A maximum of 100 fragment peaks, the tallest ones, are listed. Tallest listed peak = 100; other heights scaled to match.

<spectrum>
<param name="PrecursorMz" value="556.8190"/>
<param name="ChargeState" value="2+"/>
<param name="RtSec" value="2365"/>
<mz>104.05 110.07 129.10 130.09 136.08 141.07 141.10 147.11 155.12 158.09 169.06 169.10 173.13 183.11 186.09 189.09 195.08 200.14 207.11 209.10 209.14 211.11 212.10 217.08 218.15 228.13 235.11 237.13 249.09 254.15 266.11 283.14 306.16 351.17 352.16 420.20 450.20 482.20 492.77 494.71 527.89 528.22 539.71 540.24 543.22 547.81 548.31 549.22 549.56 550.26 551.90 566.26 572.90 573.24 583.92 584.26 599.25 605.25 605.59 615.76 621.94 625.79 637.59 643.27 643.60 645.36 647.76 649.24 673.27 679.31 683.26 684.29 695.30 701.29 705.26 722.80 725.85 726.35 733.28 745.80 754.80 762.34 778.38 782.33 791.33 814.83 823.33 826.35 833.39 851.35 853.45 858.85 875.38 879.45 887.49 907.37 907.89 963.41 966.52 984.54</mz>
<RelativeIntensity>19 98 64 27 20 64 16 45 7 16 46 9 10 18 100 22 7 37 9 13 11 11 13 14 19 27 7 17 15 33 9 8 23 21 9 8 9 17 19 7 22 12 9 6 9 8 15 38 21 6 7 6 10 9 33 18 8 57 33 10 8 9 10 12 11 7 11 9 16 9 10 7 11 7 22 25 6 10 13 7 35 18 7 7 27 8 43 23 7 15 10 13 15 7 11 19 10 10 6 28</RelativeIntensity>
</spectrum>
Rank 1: KPEIAEANIK (fairly high)
PTMs: none
Formula: C49H85N13O16
Mass error: -0.2 ppm
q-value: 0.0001
Observed mass: 1111.623 Da
Order taken from the database: E3-I4, A5-N8
Matched peaks: [(129.10, "y1-H2O"), (147.11, "y1"), (984.54, "y9"), (130.09, "y1-NH3"), (492.77, "y9(2+)"), (548.31, "prec-NH3(2+)"), (887.49, "y8"), (853.45, "b8"), (547.81, "prec-H2O(2+)"), (645.36, "y6"), (966.52, "b9")]
Probably mixed in: ANINPAHVDSEDHM[Oxidation]ESNMAK, 4+, precursor 557.24. Ions: b2 186.09, y2 218.15, y5 550.26, y6 679.31, y7 826.35, y8 963.41

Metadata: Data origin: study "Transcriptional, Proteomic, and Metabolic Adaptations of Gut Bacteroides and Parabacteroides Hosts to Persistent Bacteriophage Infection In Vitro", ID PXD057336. The protein sample was treated with trypsin for digestion. These are HCD spectra acquired on Orbitrap Exploris 480.